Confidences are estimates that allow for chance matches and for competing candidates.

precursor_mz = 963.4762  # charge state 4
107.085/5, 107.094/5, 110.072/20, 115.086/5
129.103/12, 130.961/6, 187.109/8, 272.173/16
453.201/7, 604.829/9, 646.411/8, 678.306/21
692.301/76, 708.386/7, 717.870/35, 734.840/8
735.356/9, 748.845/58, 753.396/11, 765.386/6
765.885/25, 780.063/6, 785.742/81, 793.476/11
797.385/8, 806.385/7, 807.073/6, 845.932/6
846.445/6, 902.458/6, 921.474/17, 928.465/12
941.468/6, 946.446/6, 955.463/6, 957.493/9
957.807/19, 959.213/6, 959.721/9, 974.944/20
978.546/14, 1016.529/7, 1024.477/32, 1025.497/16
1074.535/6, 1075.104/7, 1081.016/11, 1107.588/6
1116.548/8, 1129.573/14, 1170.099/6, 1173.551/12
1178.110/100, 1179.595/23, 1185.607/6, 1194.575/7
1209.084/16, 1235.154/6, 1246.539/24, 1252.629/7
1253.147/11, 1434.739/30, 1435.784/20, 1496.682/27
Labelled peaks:
272.17  y2
646.41  y5
793.48  y6
978.55  y8
1107.59  y9
604.83  y10(2+)
1434.74  y12
717.87  y12(2+)
753.40  y13(2+)
845.93  y15(2+)
1016.53  y18(2+)
1129.57  y20(2+)
1178.11  y21(2+)
785.74  y21(3+)
1246.54  b10
692.30  b11(2+)
1496.68  b12
748.85  b12(2+)
974.94  b16(2+)
1024.48  b17(2+)
1081.02  b18(2+)
1116.55  b19(2+)
1173.55  b20(2+)
1209.08  b21(2+)
806.39  b21(3+)
959.21  precursor-NH3(4+)
453.20  int(PPEE)
110.07  Imm-H
Hits: {"NVW[Dioxidation]REDEVGEHLPPEEVLANAPETEGQFFKVPR": "75%"}

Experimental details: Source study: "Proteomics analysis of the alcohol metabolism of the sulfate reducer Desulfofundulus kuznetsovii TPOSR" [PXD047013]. Taxon: Desulfofundulus sp. TPOSR. Experimental condition: strain: TPOSR (DSM 110707); genome: GCF_011393055.1; material: cells; treatment: lactate (20 mM) as electron donor; time: mid-exponential phase. Digestion protease: trypsin. MS/MS on Orbitrap Exploris 480, fragmentation by HCD.